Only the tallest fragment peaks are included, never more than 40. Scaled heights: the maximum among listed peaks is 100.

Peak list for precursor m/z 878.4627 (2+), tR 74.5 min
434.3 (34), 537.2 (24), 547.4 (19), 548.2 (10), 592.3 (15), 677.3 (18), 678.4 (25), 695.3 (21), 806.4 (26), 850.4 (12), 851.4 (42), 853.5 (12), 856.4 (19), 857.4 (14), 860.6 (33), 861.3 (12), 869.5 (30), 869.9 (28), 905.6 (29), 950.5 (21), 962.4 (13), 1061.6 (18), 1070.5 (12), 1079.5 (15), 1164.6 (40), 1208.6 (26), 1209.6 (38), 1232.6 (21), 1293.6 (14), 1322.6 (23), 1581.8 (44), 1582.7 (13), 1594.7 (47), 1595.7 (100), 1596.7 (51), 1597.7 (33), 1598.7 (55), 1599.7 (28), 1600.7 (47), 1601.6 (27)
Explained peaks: y_4 (434.3), y_5 +N (548.2), y_6 +F (695.3), y_8 +GV (851.4), y_9 +V (950.5), y_11 +TL (1164.6), y_12 +E (1293.6), b_3 +(+304.21)-GTE (592.3), b_5 +TL (806.4), b_6 +V (905.6), b_7 +G (962.4), b_8 +V (1061.6), b_9 +F (1208.6), b_13 (1581.8), y_6-H2O (677.3), y_6-NH3 (678.4), precursor-H2O++ (869.5), b_13 M+1 (1582.7)
Candidates:
1. (+304.21)-GTETLVGVFNGSDR	confident
PTMs: a TMTpro tag on the N-terminus
Calculated mass: 1754.9124 Da
Mass error: -0.9 ppm
Explained intensity: 40%
Backbone bonds with an ion: 9 of 13
Protein match: N-formylglutamate deformylase (KY5_5109, A0A291QF31)

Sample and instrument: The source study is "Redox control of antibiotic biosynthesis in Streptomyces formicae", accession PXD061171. Sample organism: Streptomyces formicae. Experimental condition: material: whole-cell biomass; medium: SFM agar; time: 5 days growth. Proteolysis: trypsin. Acquired on Orbitrap Eclipse with CID. The fragment scans are low resolution (about ±0.5 m/z).